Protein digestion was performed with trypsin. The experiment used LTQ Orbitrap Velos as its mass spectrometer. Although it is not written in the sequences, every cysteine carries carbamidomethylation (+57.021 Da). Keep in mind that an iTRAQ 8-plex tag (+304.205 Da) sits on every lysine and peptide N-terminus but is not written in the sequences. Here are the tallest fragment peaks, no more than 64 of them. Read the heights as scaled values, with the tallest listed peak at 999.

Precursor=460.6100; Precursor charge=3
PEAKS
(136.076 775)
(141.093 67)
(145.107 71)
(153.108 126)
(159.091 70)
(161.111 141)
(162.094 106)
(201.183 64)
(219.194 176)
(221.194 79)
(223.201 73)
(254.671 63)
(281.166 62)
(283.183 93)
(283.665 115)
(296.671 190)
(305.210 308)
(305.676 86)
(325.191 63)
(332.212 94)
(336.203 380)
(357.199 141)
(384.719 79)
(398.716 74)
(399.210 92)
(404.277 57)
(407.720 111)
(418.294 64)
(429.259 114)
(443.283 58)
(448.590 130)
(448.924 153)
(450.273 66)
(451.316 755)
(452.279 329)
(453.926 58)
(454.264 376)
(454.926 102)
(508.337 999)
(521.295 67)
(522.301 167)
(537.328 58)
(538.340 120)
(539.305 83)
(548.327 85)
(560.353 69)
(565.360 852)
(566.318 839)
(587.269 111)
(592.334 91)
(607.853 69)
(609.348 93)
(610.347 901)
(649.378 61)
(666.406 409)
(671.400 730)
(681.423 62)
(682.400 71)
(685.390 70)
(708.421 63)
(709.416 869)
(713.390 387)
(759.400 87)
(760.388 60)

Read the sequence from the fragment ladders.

Neutral mass 1378.808 Da (precursor m/z 460.6100, 3+).

y-ion ladder, read starting at the C-terminus, from H2O plus a proton (19.018):
y1 451.316: +432.298 = K(+304.21)
y2 508.337: +57.021 = G
y3 671.400: +163.063 = Y
Subtracting the last y ion from MH+: 708.42 = an unread stretch

b ions, from the N-terminus, starting at a proton (1.007):
b1 452.279: +451.272 = F with the terminal +304.21
b2 539.305: +87.026 = S
b3 610.347: +71.042 = A
b4 709.416: +99.069 = V
Interval from the last b ion to the full peptide (MH+ less H2O): 652.39 = an unread stretch

So the match is FSAVYGK, and its mass works out to 1378.807 Da.

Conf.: 99%
Fragment ions:
  508.337 y2
  610.347 b3
  709.416 b4
  136.076 imm(Y)
  451.316 y1
  671.400 y3
  336.203 y3^2
  452.279 b1
  305.210 whole tag
  592.334 b3-18
  539.305 b2
  521.295 b2-18
  254.671 y2^2
  681.423 a4